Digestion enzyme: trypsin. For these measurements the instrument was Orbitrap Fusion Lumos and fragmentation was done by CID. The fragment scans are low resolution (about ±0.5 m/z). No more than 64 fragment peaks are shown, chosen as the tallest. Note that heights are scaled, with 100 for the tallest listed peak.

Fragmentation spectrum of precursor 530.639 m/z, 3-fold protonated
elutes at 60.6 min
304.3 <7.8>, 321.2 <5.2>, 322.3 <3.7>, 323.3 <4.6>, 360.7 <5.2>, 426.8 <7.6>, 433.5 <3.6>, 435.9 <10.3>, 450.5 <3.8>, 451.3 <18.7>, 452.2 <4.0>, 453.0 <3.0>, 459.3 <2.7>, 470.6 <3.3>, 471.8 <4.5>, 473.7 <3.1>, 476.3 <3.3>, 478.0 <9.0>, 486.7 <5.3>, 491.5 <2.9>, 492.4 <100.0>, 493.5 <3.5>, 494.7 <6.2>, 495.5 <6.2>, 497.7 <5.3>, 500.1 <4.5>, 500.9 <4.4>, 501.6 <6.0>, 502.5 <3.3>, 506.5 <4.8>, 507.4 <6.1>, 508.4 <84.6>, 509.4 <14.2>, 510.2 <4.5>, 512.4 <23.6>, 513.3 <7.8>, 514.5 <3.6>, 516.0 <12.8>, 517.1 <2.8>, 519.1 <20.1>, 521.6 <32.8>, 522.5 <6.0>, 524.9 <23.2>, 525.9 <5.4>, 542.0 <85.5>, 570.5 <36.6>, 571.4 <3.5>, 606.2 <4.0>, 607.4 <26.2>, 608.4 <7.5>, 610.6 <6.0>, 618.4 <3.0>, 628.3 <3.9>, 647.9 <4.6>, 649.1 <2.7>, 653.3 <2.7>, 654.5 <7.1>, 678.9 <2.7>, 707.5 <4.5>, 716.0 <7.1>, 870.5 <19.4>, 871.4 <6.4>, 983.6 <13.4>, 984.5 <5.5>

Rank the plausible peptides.
(+304.21)-ADESYIVGK(+304.21)
Reliability: 0.99
Alternative assignments: n/a

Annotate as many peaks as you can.
451.3 is y1; 508.4 is y2; 607.4 is y3; 707.5 is b4; 870.5 is b5; 435.9 is b5^2; 983.6 is b6; 492.4 is b6^2; 542.0 is b7^2; 570.5 is b8^2; 524.9 is precursor-18^3; 452.2 is y1 isotope; 509.4 is y2 isotope; 608.4 is y3 isotope; 871.4 is b5 isotope; 984.5 is b6 isotope

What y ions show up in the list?
y1, y2 and y3.

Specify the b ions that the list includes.
b4, b5, b6, b7 and b8.